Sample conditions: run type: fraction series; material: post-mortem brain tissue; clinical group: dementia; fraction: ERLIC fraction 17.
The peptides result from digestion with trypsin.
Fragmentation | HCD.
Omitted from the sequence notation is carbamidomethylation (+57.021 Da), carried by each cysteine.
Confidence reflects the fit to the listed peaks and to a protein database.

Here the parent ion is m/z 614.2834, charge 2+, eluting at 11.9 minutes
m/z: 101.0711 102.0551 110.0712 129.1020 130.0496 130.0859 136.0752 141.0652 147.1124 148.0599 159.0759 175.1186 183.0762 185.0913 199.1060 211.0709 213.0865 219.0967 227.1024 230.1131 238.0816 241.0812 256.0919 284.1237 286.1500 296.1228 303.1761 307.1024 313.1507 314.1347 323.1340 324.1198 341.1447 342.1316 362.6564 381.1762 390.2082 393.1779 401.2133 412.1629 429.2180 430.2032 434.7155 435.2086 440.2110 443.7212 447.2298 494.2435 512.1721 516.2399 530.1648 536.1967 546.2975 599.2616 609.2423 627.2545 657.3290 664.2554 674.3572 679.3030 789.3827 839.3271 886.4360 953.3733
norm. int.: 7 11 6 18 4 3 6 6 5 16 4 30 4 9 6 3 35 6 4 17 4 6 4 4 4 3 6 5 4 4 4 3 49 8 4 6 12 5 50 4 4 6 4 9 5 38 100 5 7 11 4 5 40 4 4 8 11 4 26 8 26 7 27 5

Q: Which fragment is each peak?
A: immonium Q (101.0711) | immonium E (102.0551) | y1 (175.1186) | TP internal (199.1060) | a2 (213.0865) | b2 (241.0812) | y2-NH3 (286.1500) | y2 (303.1761) | a3 (314.1347) | b3-H2O (324.1198) | PDQ internal (341.1447) | b3 (342.1316) | y3 (390.2082) | y4-H2O (429.2180) | y4-NH3 (430.2032) | y8-H2O^2 (434.7155) | y8-NH3^2 (435.2086) | PDQV internal (440.2110) | y8^2 (443.7212) | y4 (447.2298) | y9^2 (494.2435) | b5-H2O (536.1967) | y5 (546.2975) | y6-NH3 (657.3290) | b6-H2O (664.2554) | y6 (674.3572) | y7 (789.3827) | y8 (886.4360)

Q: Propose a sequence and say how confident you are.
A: {"[-17.0265]-QETPDQVGSQR": 0.99}

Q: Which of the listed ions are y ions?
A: y1, y2, y3, y4, y5, y6, y7, y8 and y9.

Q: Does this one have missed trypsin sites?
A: None were missed.